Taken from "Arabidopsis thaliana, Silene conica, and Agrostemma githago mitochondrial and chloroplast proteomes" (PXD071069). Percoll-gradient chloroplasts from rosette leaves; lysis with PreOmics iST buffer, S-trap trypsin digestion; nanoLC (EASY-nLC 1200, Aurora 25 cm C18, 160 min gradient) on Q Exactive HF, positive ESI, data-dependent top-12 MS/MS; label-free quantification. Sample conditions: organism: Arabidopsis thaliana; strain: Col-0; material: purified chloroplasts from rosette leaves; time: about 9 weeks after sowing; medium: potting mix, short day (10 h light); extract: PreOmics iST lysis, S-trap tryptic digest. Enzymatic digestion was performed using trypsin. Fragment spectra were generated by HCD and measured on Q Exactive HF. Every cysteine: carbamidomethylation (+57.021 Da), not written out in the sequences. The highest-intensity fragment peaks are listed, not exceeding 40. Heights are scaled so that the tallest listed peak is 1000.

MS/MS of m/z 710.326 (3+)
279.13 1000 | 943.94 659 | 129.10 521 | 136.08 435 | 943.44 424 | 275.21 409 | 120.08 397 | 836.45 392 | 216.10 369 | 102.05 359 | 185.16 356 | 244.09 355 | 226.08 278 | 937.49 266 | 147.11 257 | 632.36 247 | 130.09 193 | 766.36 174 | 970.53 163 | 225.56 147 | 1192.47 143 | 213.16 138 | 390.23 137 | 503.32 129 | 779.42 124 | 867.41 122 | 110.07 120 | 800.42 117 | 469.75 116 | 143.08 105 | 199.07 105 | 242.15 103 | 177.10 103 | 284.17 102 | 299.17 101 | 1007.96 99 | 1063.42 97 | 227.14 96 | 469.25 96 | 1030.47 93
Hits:
- NEFEREEEETGFELDKK - 99%
PTMs: none; Molecular formula: C91H137N23O36; Theoretical neutral mass: 2127.9597 Da; Bond coverage: 11 of 16; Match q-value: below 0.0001; From protein: Protein PLASTID TRANSCRIPTIONALLY ACTIVE 12, chloroplastic (PTAC12, F4IHY7); Protein positions: 190-206; Neutral mass: 2127.956 Da
Ions assigned: 102.05 = immonium E; 120.08 = immonium F; 129.10 = y1-H2O; 130.09 = y1-NH3; 147.11 = y1; 216.10 = a2; 226.08 = b2-H2O; 244.09 = b2; 275.21 = y2; 390.23 = y3; 469.25 = y8++; 503.32 = y4; 632.36 = y5; 779.42 = y6; 836.45 = y7; 937.49 = y8; 943.44 = y15++; 943.94 = y15++ 13C; 1007.96 = y16++; 1063.42 = b8; 1192.47 = b9